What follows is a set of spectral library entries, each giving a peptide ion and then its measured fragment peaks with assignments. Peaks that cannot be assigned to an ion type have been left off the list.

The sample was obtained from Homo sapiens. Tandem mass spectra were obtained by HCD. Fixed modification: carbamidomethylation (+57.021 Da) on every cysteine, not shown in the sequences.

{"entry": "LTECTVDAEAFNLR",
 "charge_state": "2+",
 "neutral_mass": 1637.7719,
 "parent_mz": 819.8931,
 "m_z": [1424.6461, 1295.6031, 1135.5740, 1034.5259, 935.4575, 749.3945, 620.3511, 587.2483, 549.3137, 402.2459, 391.1258, 373.1169, 344.1803, 326.1708, 290.0800, 288.2024, 272.0693, 262.0858, 231.0974, 215.1390, 201.1238, 197.1285, 187.1439, 175.1192, 173.1287, 120.0810],
 "height": [180, 297, 512, 511, 999, 307, 329, 53, 153, 106, 75, 99, 62, 205, 101, 53, 53, 65, 70, 157, 103, 249, 133, 125, 66, 75],
 "ion": ["y12+", "y11+", "y10+", "y9+", "y8+", "y6+", "y5+", "b5-H2O+", "y4+", "y3+", "int TEC", "int TEC-H2O", "b3+", "b3-H2O+", "int EC", "y2+", "int EC-H2O", "int CT", "int TE", "b2+", "int TV", "b2-H2O+", "a2+", "y1+", "int TV-CO", "immonium F"]}
Probability: 0.99